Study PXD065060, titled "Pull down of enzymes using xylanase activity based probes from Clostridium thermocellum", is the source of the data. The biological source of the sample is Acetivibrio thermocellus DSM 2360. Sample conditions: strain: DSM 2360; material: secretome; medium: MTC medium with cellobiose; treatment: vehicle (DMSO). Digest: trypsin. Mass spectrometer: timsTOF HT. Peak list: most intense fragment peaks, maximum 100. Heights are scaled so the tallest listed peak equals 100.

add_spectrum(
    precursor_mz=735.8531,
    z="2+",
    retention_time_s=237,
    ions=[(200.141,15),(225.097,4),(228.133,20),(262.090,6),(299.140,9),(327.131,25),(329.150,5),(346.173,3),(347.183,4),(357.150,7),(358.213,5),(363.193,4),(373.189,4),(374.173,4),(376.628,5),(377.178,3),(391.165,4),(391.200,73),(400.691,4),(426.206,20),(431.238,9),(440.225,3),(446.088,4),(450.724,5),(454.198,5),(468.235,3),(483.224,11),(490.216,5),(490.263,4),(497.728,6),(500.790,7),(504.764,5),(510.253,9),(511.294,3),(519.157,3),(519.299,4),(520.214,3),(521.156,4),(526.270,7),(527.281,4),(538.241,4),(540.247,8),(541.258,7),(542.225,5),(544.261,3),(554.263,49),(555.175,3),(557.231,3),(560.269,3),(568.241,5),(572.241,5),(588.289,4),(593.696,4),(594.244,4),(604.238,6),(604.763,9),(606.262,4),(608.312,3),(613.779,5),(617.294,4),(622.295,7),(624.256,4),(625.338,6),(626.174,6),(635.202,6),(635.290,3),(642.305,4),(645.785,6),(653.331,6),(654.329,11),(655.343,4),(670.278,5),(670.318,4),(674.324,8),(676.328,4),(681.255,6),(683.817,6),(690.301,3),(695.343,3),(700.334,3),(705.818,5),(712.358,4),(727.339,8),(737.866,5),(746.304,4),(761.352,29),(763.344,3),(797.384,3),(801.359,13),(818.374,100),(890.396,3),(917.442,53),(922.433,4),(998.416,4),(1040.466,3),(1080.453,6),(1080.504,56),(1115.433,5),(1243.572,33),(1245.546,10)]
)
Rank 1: NIYYVGSNENAAR [99%]
PTMs: none; Monoisotopic mass: 1469.6899 Da; Mass error: +1.2 ppm; Intensity explained: 60%; Protein: Inner-membrane translocator (Cthe_0392, A3DCF1); Protein positions: 195-207; Protein's organism: Acetivibrio thermocellus; Order not fixed by the main ion series: N1-I2, N10-R13
Peak labels: 431.238 = y4 | 560.269 = y5 +E | 674.324 = y6 +N | 761.352 = y7 +S | 818.374 = y8 +G | 917.442 = y9 +V | 1080.504 = y10 +Y | 1243.572 = y11 +Y | 622.295 = y11²⁺ | 228.133 = b2 +NI | 391.200 = b3 +Y | 554.263 = b4 +Y | 653.331 = b5 +V | 797.384 = b7 +GS | 1040.466 = b9 +NE | 329.150 = y6-NH3²⁺ | 801.359 = y8-NH3 | 400.691 = y8-H2O²⁺ | 613.779 = y11-NH3²⁺ | 670.318 = y12-NH3²⁺ | 373.189 = b3-H2O | 374.173 = b3-NH3 | 200.141 = a2 | 526.270 = a4 | 625.338 = a5 | 727.339 = precursor-NH3²⁺ | 426.206 = int(YYV) | 483.224 = int(YYVG)